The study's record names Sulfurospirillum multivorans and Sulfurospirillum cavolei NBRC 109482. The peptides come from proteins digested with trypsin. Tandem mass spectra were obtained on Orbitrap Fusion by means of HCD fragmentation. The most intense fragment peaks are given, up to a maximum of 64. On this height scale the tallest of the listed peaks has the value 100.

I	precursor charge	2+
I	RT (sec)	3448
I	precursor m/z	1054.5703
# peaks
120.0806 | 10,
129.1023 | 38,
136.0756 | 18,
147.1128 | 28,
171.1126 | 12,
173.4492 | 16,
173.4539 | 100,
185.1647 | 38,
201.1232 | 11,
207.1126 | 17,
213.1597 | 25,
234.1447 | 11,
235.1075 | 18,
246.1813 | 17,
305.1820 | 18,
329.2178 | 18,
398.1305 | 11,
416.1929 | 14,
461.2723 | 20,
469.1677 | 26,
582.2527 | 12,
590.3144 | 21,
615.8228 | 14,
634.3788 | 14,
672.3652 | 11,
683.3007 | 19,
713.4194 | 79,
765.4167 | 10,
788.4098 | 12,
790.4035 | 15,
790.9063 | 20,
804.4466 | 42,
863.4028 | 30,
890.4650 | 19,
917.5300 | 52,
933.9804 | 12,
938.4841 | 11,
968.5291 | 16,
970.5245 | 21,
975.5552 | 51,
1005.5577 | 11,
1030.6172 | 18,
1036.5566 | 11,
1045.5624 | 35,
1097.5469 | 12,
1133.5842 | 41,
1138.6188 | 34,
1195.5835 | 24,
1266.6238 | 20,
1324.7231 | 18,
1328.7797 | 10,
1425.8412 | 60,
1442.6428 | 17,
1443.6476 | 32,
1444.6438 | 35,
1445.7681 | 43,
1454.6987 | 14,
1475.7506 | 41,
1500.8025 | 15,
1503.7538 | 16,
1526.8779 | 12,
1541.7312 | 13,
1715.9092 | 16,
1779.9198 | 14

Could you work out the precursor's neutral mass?
Using (m/z − 1.00728) × 2, the mass is 2107.126 Da.

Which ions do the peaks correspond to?
  147.1128 y1 +K
  246.1813 y2 +V
  634.3788 y6
  765.4167 y7 +M
  975.5552 y9 +PL
  1138.6188 y10 +Y
  1324.7231 y12 +SV
  1779.9198 y16
  890.4650 y16^2
  933.9804 y17^2 +S
  329.2178 b3 +KLS
  970.5245 b9
  1133.5842 b10 +Y
  615.8228 b11^2 +P
  672.3652 b12^2 +L
  788.4098 b14^2 +MT
  129.1023 y1-H2O
  1045.5624 prec-H2O^2
  136.0756 immonium Y

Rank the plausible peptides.
KLSPEQTSVYPLMTSSLVK, 0.99

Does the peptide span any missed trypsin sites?
1, on the C-terminal side of K1.

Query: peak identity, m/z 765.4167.
The ion at m/z 765.4167 is y7, corresponding to the last 7 residues (MTSSLVK), charge 1+.

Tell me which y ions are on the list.
y1, y2, y6, y7, y9, y10, y12, y16 and y17.

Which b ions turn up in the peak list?
b3, b9, b10, b11, b12 and b14.